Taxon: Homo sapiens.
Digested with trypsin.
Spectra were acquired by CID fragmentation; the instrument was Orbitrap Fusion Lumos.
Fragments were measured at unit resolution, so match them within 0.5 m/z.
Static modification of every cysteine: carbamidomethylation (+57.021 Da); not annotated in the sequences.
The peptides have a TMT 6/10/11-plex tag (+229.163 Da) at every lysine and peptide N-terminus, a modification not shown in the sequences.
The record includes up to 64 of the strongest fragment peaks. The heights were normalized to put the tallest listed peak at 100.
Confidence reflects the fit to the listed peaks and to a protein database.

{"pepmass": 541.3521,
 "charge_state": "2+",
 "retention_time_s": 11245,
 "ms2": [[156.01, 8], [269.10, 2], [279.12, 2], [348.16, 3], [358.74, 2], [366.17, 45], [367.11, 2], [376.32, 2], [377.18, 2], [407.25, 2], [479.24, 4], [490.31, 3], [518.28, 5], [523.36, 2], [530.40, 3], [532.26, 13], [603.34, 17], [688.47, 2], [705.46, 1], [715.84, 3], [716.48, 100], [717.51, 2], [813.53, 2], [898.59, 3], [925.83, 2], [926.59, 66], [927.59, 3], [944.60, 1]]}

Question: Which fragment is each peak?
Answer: y1 = 156.01; y2 = 269.10; y3-H2O = 348.16; y3 = 366.17; y3 isotope = 367.11; b1 = 377.18; y4 = 479.24; b2 = 490.31; parent-H2O^2+ = 532.26; b3 = 603.34; b4 = 716.48; b4 isotope = 717.51; b5 = 813.53; a6 = 898.59; b6 = 926.59; b6 isotope = 927.59

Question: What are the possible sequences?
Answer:
1) FLIIPLH	0.99